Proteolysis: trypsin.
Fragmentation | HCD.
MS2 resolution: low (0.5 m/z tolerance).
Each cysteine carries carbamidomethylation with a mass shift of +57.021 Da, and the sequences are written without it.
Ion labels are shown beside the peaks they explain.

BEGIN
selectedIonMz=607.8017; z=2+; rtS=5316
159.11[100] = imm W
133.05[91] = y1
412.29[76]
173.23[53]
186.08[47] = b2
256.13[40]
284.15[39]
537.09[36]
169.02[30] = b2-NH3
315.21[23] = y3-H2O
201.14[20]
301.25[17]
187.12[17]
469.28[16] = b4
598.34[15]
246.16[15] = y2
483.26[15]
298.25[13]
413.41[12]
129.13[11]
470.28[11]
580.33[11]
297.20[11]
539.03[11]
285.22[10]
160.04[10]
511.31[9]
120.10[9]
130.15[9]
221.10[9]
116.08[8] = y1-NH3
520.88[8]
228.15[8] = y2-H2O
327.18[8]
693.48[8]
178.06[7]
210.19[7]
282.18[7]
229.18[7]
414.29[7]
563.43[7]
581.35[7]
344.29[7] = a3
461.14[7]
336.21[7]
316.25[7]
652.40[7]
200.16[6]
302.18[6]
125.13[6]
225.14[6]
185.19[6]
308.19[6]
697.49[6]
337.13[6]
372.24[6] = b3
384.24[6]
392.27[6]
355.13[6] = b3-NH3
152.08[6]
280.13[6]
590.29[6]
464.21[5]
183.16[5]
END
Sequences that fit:
  GQWPWQVSIN | near certain
Modified residues: none
Monoisotopic mass: 1213.5880 Da
Precursor error: +0.7 ppm
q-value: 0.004
Observed mass: 1213.589 Da
Termini: one end was not made by the enzyme
Stretches of unproven order: G1-Q2, W5-S8